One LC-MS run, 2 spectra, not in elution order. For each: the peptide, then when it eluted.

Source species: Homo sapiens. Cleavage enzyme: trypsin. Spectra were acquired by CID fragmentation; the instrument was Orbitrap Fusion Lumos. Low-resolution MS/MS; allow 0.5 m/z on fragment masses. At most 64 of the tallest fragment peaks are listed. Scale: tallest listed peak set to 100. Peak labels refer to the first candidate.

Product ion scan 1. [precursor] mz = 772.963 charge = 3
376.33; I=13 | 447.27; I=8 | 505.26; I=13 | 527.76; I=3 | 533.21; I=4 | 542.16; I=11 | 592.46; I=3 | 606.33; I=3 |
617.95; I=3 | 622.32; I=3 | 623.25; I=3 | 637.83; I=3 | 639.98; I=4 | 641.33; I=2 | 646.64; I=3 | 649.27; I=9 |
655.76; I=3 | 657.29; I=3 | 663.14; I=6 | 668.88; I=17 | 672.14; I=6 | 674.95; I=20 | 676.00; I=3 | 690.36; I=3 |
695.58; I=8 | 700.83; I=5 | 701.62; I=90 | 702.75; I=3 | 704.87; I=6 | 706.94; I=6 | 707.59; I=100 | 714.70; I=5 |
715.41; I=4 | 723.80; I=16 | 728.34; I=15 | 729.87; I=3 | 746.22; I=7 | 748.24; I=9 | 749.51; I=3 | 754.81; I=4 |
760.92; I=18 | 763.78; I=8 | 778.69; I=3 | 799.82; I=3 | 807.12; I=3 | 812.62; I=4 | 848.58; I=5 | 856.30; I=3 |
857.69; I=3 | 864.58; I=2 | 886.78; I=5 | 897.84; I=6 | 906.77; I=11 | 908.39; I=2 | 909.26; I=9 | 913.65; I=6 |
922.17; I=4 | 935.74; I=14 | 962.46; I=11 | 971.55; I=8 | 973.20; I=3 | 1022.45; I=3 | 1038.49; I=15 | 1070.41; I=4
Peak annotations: 376.33 = y1 +K(tmt) | 505.26 = y2 +E | 606.33 = y3 +T | 704.87 = y9++ | 746.22 = b4 | 909.26 = b5 +Y | 1038.49 = b6 +E | 906.77 = b12++ | 971.55 = b13++ +E | 728.34 = b4-H2O | 962.46 = b13-H2O++
Match: (tmt)-MEQQYES(ph)S(ph)S(ph)DGTEK(tmt)
How sure: 95%
Recorded at 38.5 min

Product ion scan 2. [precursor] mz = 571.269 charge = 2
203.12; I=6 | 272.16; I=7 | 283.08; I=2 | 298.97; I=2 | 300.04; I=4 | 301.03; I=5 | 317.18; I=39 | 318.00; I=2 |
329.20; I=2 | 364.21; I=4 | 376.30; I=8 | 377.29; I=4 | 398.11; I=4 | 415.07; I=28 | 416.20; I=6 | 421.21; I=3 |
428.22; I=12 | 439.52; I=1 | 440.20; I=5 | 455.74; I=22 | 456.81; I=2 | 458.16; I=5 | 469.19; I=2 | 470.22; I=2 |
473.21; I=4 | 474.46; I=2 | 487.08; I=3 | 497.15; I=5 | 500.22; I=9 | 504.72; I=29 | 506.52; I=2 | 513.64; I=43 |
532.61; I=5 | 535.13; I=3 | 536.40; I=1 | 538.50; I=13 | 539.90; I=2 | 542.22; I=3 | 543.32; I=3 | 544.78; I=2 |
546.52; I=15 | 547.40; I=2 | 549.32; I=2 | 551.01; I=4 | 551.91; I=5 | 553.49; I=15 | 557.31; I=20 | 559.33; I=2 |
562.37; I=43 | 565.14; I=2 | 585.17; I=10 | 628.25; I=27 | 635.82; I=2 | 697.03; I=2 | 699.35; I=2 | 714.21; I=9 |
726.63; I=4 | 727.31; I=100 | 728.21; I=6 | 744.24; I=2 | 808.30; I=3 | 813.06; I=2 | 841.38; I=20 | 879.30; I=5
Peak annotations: 301.03 = y2 +S(ph)D | 415.07 = y3 +N | 585.17 = y5 +AV | 714.21 = y6 +E | 329.20 = b1 +(tmt)-V | 428.22 = b2 +V | 557.31 = b3 +E | 628.25 = b4 +A | 727.31 = b5 +V | 841.38 = b6 +N | 203.12 = y2-H3PO4 | 317.18 = y3-H3PO4 | 497.15 = y4-NH3 | 487.08 = y5-H3PO4 | 562.37 = precursor-H2O++ | 728.21 = b5 isotope
Match: (tmt)-VVEAVNS(ph)D
How sure: 99%
Recorded at 38.0 min